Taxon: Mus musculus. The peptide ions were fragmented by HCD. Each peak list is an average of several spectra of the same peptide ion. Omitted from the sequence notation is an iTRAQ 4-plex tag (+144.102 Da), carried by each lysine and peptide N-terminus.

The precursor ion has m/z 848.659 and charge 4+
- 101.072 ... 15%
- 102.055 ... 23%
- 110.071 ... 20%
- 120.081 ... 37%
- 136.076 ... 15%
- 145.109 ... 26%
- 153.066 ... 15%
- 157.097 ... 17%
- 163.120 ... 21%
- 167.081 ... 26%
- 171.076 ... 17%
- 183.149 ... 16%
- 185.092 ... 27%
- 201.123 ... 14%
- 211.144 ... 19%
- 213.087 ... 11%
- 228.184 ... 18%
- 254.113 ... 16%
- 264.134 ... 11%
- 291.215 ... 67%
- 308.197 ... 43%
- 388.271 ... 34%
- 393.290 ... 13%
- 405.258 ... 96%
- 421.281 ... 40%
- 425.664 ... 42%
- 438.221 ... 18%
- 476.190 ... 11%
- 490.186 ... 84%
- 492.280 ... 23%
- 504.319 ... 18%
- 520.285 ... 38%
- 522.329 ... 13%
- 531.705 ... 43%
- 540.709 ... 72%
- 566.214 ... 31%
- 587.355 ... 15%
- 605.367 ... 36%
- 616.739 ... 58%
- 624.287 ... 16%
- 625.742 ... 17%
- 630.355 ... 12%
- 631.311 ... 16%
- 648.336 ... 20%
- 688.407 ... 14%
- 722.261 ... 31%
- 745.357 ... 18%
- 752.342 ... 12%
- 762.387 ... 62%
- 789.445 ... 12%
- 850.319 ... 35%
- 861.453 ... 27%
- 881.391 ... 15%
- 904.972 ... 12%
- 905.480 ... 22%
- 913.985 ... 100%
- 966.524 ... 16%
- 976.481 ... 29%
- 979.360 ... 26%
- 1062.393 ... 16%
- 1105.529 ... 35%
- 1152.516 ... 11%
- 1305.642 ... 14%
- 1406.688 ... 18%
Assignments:
101.072,imm(Q)
102.055,imm(E)
110.071,imm(H)
145.109,cleaved tag
157.097,int(PS-28)
167.081,int(PS-18)
183.149,int(LP-28)
185.092,int(PS)
201.123,int(TV)
211.144,int(LP)
291.215,y1
308.197,int(PPL)
405.258,y2
421.281,int(PPLL)
425.664,b6^2+
438.221,b3-98
490.186,b7^2+
492.280,int(PSPPL)
520.285,y3
522.329,int(PPLLT)
531.705,b8-18^2+
540.709,b8^2+
605.367,int(PSPPLL)
624.287,b5-98
625.742,b10-18^2+
631.311,y4-17
722.261,b5
745.357,y5-17
752.342,b6-98
762.387,y5
850.319,b6
861.453,y6
881.391,b7-98
904.972,y15-18^2+
905.480,y15-17^2+
913.985,y15^2+
976.481,y7
979.360,b7
1062.393,b8-18
1105.529,y8
1305.642,y10
1406.688,y11
Plausible peptides: {"HSS(ph)GEQETSTLPSPPLLTTVEDVNQDNK": "50%", "HS(ph)SGEQETSTLPSPPLLTTVEDVNQDNK": "50%"}